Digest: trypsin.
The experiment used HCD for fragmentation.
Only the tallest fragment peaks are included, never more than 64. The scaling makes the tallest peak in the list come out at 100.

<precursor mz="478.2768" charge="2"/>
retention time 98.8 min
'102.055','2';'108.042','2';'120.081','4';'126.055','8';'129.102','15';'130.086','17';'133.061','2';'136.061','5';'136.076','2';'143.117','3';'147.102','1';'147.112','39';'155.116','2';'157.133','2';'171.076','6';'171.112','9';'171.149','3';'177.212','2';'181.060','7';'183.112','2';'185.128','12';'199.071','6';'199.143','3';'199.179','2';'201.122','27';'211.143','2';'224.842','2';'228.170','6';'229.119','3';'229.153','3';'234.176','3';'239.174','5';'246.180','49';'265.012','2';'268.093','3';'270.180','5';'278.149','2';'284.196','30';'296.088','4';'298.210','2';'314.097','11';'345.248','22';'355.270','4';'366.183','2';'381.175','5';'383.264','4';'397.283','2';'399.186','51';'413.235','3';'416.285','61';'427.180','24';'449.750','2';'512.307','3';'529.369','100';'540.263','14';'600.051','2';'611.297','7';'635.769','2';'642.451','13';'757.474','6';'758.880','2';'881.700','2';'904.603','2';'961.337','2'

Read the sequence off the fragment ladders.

The precursor ion at m/z 478.2768 carries charge 2+, so its neutral mass is 954.539 Da.

The y series goes from the C-terminus, and its starting value is water plus a proton (19.018):
y1 147.112: +128.094 = K
y2 246.180: +99.068 = V
y3 345.248: +99.068 = V
y4 416.285: +71.037 = A
y5 529.369: +113.084 = L/I
y6 642.451: +113.082 = L/I
y7 757.474: +115.023 = D
Intact peptide (MH+) less the final y ion: 198.07 = an open gap

Beginning at a proton (1.007), read the b ions from the N-terminus:
b? 199.071: +198.064 = an open gap
b? 314.097: +115.026 = D
b? 427.180: +113.083 = L/I
b? 540.263: +113.083 = L/I
b? 611.297: +71.034 = A
From: last b ion; to: whole peptide (MH+ - H2O); difference: 326.24 = an open gap

That gives [198.064]DLLAVVK; these steps do not settle the rest. Leu and Ile weigh the same, so both are written L.

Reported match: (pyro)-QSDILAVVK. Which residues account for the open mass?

198.064: (pyro)-QS, 198.064 by calculation
The peptide's calculated mass is 954.539 Da.

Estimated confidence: near certain, 99%
Assigned peaks: [(147.112, "y(1)"), (246.180, "y(2)"), (345.248, "y(3)"), (416.285, "y(4)"), (529.369, "y(5)"), (642.451, "y(6)"), (757.474, "y(7)"), (199.071, "b(2)"), (314.097, "b(3)"), (427.180, "b(4)"), (540.263, "b(5)"), (611.297, "b(6)"), (129.102, "y(1)-H2O"), (130.086, "y(1)-NH3"), (228.170, "y(2)-H2O"), (229.153, "y(2)-NH3"), (181.060, "b(2)-H2O"), (296.088, "b(3)-H2O"), (171.076, "a(2)"), (399.186, "a(4)"), (143.117, "internal-AV-CO"), (157.133, "internal-LA-CO"), (171.112, "internal-AV"), (171.149, "internal-VV-CO"), (185.128, "internal-LA"), (199.143, "internal-VV"), (201.122, "internal-DI-CO"), (229.119, "internal-DI"), (270.180, "internal-AVV"), (284.196, "internal-LAV"), (298.210, "internal-ILA"), (383.264, "internal-LAVV"), (413.235, "internal-DILA")]